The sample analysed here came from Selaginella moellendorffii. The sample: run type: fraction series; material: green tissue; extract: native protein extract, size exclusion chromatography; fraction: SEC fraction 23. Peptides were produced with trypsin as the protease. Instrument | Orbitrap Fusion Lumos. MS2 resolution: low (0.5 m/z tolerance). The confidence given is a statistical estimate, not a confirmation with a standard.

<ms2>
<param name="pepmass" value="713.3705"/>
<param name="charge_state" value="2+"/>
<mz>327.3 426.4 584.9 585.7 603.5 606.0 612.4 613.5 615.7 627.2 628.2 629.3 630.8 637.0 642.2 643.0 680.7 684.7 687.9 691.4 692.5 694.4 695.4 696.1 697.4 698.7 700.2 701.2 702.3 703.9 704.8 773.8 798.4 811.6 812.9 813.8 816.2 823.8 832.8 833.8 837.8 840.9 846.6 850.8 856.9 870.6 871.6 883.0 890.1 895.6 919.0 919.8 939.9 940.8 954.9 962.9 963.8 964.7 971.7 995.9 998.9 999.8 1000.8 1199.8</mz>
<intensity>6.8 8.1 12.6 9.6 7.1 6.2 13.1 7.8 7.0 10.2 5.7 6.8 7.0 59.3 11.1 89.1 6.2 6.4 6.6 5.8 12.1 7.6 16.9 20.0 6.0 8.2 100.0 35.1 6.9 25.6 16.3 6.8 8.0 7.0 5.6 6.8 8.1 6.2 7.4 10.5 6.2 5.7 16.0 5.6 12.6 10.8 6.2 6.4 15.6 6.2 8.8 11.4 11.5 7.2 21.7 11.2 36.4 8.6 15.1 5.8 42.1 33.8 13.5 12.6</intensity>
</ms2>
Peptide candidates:
1. IIDITGGYLSMDK	90%
Modified residues: none | Chemical formula: C63H104N14O21S | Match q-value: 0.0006 | Stretches of unproven order: I1-I4, G6-K13
Explained peaks: y8 at 870.6; y9 at 971.7; y8 isotope at 871.6